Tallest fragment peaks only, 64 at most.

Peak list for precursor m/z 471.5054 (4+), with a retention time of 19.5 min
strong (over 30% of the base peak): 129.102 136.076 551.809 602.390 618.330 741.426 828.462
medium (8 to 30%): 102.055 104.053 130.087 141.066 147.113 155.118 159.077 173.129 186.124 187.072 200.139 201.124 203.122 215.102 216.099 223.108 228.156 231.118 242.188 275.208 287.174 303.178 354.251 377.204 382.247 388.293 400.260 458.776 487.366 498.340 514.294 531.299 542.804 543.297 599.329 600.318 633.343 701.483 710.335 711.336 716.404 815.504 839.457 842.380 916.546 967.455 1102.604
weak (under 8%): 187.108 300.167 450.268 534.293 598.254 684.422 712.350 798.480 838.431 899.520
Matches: {"TGKLMSYGETNVDVIKK": "tentative", "TGKLMSYGETNVDVLKK": "tentative"}
I/L variants: identical fragment masses.
Peak assignments for the leading candidate:
- 147.113: y1+
- 275.208: y2+
- 388.293: y3+
- 487.366: y4+
- 602.390: y5+
- 815.504: y7+
- 916.546: y8+
- 458.776: y8++
- 1102.604: y10+
- 551.809: y10++
- 633.343: y11++
- 159.077: b2+
- 287.174: b3+
- 400.260: b4+
- 531.299: b5+
- 618.330: b6+
- 967.455: b9+
- 129.102: y1-H2O+
- 130.087: y1-NH3+
- 684.422: y6-NH3+
- 798.480: y7-NH3+
- 899.520: y8-NH3+
- 450.268: y8-NH3++
- 514.294: y9-H2O++
- 542.804: y10-H2O++
- 543.297: y10-NH3++
- 141.066: b2-H2O+
- 382.247: b4-H2O+
- 600.318: b6-H2O+
- 186.124: GK internal
- 187.072: GE internal
- 187.108: VD-CO internal
- 215.102: VD internal
- 216.099: TN internal
- 242.188: KL internal
- 102.055: immonium E
- 104.053: immonium M
- 136.076: immonium Y

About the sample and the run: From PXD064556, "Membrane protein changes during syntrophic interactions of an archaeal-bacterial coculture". The study covers Nitratidesulfovibrio vulgaris str. Hildenborough and Methanococcus maripaludis S2. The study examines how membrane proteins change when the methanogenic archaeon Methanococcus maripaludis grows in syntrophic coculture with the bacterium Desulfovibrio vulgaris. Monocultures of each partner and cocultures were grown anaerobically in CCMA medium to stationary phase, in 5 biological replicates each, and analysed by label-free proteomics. The digest was prepared with trypsin. Acquired on Orbitrap Exploris 480 with HCD.